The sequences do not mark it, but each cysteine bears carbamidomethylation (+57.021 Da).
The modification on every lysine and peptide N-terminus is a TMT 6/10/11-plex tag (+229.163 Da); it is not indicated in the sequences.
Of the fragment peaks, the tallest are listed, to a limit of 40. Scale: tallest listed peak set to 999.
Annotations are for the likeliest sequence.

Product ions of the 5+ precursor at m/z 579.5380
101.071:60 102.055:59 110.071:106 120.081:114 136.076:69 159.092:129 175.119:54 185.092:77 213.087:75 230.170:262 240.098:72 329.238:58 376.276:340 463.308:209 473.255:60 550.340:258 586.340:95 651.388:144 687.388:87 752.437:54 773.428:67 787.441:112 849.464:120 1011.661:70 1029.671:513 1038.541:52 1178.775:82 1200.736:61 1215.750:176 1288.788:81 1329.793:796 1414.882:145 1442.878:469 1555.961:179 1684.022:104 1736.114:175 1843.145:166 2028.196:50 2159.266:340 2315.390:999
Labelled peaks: imm Q = 101.071; imm E = 102.055; imm W = 159.092; tag ion = 230.170; b1 = 329.238; y1 = 376.276; y2 = 463.308; y3 = 550.340; y4 = 651.388; y5 = 752.437; b5-18 = 1011.661; b5 = 1029.671; b6 = 1215.750; b7 = 1329.793; a8 = 1414.882; b8 = 1442.878; b9 = 1555.961; b10 = 1684.022
Proposed peptides:
- VLETKWNLLQQQTTTTSSK, very high, 99%
Modifications: only the fixed ones
Share of listed intensity explained: 56%
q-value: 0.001
Protein: Keratin, type II cytoskeletal 4 (KRT4, P19013)
Residues whose order the peaks leave open: L2-K5, Q11-T14

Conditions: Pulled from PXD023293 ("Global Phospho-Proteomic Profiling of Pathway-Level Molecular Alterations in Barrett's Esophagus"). Origin (species): Homo sapiens. Sample conditions: material: esophageal biopsy; multiplexed: Barrett's esophagus, paired adjacent normal and non-Barrett's control biopsies. Proteins were digested with trypsin. Acquisition instrument: Q Exactive HF-X. Fragments with a clear isotope pattern were recalculated as singly charged ions.